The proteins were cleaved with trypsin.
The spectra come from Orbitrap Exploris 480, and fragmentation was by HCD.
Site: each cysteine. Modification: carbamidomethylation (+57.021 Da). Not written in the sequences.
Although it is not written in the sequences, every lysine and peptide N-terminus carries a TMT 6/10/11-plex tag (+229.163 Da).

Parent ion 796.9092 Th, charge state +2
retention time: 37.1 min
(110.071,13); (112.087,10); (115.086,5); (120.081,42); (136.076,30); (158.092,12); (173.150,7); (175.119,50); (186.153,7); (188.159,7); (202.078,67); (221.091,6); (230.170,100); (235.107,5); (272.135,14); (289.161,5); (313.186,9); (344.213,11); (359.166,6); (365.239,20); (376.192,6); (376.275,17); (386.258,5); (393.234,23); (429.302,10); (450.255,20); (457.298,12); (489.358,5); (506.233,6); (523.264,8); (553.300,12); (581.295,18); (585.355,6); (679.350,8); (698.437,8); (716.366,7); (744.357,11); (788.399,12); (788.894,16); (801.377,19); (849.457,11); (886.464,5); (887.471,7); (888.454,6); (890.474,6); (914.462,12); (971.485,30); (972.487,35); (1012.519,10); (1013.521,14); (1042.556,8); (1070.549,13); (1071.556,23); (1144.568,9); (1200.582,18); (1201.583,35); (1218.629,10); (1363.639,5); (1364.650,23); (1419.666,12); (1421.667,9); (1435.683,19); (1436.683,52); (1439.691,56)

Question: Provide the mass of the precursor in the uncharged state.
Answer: Multiplying (m/z − 1.00728) by 2 gives a neutral mass of 1591.804 Da.

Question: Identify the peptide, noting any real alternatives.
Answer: YGMYGLGVFSNR
Posterior probability: 99%
Also possible: none

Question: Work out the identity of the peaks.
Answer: {"y1 +R": 175.119, "y2 +N": 289.161, "y3 +S": 376.192, "y4 +F": 523.264, "y6 +GV": 679.350, "y8 +GL": 849.457, "y9 +Y": 1012.519, "y11 +GM": 1200.582, "b1 +Y": 393.234, "b2 +G": 450.255, "b3 +M": 581.295, "b4 +Y": 744.357, "b5 +G": 801.377, "b6 +L": 914.462, "b7 +G": 971.485, "b8 +V": 1070.549, "y1-NH3": 158.092, "y2-NH3": 272.135, "y3-NH3": 359.166, "y4-NH3": 506.233, "a1": 365.239, "a3": 553.300, "a4": 716.366, "a6": 886.464, "a8": 1042.556, "p-NH3²⁺": 788.399, "R-NH3 immonium": 112.087, "F immonium": 120.081, "Y immonium": 136.076, "intact tag": 230.170, "p-NH3²⁺ 13C": 788.894, "b7 13C": 972.487}

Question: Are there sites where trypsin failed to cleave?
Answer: It has none.

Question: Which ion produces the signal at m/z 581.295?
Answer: The identity of the m/z 581.295 peak is b3: the first 3 residues (YGM), charge 1+.

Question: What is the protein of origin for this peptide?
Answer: DNA gyrase subunit A (gyrA, A0AAD0YRM2, Chryseobacterium indologenes), residues 50 to 61 (shared; other genes: 1).